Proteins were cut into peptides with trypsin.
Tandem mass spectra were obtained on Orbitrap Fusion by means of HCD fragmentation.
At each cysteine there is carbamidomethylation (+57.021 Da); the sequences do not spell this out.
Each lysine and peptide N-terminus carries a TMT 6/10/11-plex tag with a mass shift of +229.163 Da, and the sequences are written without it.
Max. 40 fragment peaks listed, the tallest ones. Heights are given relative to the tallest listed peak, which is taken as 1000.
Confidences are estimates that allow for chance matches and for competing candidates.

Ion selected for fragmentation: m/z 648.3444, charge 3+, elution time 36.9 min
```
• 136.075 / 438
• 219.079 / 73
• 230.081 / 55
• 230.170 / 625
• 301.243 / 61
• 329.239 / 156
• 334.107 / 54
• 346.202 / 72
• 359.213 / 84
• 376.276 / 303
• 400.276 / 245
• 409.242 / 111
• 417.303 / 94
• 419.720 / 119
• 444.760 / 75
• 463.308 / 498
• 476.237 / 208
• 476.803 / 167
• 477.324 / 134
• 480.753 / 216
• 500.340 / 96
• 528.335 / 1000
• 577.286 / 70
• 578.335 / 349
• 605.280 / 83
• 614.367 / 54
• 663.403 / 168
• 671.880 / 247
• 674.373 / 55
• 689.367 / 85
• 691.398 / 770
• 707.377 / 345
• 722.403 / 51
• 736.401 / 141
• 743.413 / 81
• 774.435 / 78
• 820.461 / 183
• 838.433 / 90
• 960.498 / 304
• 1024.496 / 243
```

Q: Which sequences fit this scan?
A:
1) VAQYM[Oxidation]ADVLEDSK, 99%

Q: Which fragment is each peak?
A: 136.075 (imm Y) | 219.079 (internal M[Oxidation]A) | 230.170 (whole tag) | 301.243 (a(1)) | 329.239 (b(1)) | 334.107 (internal M[Oxidation]AD) | 376.276 (y(1)) | 400.276 (b(2)) | 463.308 (y(2)) | 500.340 (a(3)) | 528.335 (b(3)) | 578.335 (y(3)) | 663.403 (a(4)) | 674.373 (b(4)-NH3) | 689.367 (y(4)-H2O) | 691.398 (b(4)) | 707.377 (y(4)) | 774.435 (b(5)-CH4SO) | 820.461 (y(5)) | 838.433 (b(5)) | 960.498 (b(7)-CH4SO) | 1024.496 (b(7))